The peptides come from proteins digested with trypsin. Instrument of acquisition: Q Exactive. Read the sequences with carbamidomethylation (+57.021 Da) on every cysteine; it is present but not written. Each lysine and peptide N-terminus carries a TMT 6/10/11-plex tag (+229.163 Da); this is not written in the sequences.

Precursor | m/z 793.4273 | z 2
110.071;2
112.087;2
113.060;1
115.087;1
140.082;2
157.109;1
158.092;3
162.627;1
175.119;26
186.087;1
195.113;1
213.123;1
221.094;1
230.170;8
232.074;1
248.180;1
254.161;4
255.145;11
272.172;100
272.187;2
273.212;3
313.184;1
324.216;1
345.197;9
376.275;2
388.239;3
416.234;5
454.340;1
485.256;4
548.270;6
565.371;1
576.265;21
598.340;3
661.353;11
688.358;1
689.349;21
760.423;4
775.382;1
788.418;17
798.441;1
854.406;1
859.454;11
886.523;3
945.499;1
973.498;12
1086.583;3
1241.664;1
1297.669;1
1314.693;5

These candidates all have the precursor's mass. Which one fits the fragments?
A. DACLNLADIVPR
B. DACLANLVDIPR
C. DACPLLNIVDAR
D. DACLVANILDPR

Option D, DACLVANILDPR.

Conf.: 0.90
Fragment matches:
112.087 imm(R-NH3)
157.109 y1-H2O+
158.092 y1-NH3+
175.119 y1+
186.087 int AN
230.170 whole tag
232.074 int AC
254.161 y2-H2O+
255.145 y2-NH3+
272.172 y2+
345.197 b1+
388.239 a2+
416.234 b2+
548.270 a3+
576.265 b3+
661.353 a4+
689.349 b4+
760.423 a5+
788.418 b5+
798.441 y7+
859.454 b6+
945.499 a7+
973.498 b7+
1086.583 b8+
1241.664 y11+
1297.669 b10-NH3+
1314.693 b10+